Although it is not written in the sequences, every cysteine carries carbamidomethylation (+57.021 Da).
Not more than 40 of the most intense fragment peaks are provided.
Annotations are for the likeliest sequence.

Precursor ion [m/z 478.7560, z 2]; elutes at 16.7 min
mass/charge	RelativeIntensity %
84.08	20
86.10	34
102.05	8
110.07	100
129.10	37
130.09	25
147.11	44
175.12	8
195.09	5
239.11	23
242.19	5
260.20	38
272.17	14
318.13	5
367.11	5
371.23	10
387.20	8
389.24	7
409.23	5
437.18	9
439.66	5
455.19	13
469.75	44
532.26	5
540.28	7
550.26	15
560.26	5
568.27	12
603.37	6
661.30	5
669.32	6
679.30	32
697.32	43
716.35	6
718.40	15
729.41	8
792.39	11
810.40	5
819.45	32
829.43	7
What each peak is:
110.07 → imm H
469.75 → parent-H2O++
147.11 → y1
697.32 → b6
260.20 → y2
129.10 → y1-H2O
86.10 → imm L/I
679.30 → b6-H2O
819.45 → y7
130.09 → y1-NH3
239.11 → b2
84.08 → imm K-NH3
550.26 → b5-H2O
718.40 → y6
455.19 → b4
568.27 → b5
792.39 → b7-H2O
371.23 → y3-H2O
437.18 → b4-H2O
102.05 → imm E
540.28 → a5
389.24 → y3
603.37 → y5
669.32 → a6
318.13 → internal-TDT
242.19 → y2-H2O
810.40 → b7
Peptide: HTDTIELK (high)
Formula: C41H69N11O15 | Cleavages seen: 7 of 7 | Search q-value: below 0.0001 | Protein's organism: Toxoplasma gondii | Observed mass: 955.497 Da | Order taken from the database: none

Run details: The sample derives from Toxoplasma gondii ME49. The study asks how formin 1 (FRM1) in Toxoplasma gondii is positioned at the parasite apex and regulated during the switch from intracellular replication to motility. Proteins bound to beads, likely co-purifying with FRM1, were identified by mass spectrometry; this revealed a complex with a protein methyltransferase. The sample: strain: ME49; extract: in-gel tryptic digest. The peptides result from digestion with trypsin. Instrument: Orbitrap Eclipse.